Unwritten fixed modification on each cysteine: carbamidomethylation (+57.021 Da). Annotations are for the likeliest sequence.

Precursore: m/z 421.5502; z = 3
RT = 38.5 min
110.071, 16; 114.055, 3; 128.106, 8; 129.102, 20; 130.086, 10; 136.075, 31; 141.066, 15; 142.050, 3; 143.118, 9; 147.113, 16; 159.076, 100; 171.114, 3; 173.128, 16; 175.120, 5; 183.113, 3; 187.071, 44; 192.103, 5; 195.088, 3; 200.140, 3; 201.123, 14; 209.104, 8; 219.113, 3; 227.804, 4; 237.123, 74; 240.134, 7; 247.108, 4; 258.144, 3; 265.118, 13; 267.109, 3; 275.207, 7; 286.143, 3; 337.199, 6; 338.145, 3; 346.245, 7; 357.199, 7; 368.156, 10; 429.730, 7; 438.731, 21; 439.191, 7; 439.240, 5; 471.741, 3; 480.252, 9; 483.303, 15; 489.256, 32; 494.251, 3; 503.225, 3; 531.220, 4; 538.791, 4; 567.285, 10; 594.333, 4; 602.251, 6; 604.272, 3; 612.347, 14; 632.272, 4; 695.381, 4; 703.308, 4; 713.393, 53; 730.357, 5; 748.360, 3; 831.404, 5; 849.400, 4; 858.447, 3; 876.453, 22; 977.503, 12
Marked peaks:
m/z 147.113: y(1) +K
m/z 858.447: b(8)
m/z 429.730: b(8)^2
m/z 494.251: b(9)^2 +E
m/z 129.102: y(1)-18
m/z 130.086: y(1)-17
m/z 258.144: y(2)-18
m/z 240.134: b(2)-17
Candidate: KQQAIM[Oxidation]AAEEK [0.90]
PTMs: oxidation on M6
Molecular formula: C52H91N15O19S
Mass error: -3.8 ppm
Intensity explained: 9%
Backbone bonds with an ion: 3 of 10
Source protein: Bromodomain adjacent to zinc finger domain protein 2B (Baz2b, A2AUY4)
Residues: 838-848
Species: Mus musculus
Neutral mass: 1261.629 Da

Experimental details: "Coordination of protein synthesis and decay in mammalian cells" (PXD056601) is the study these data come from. The biological source of the sample is Mus musculus. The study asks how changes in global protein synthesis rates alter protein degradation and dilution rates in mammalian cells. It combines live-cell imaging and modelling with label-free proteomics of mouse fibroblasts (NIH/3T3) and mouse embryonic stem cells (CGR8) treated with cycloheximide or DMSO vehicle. Proteins were subjected to digestion with trypsin. Fragmentation by HCD; spectra measured on Orbitrap Exploris 480.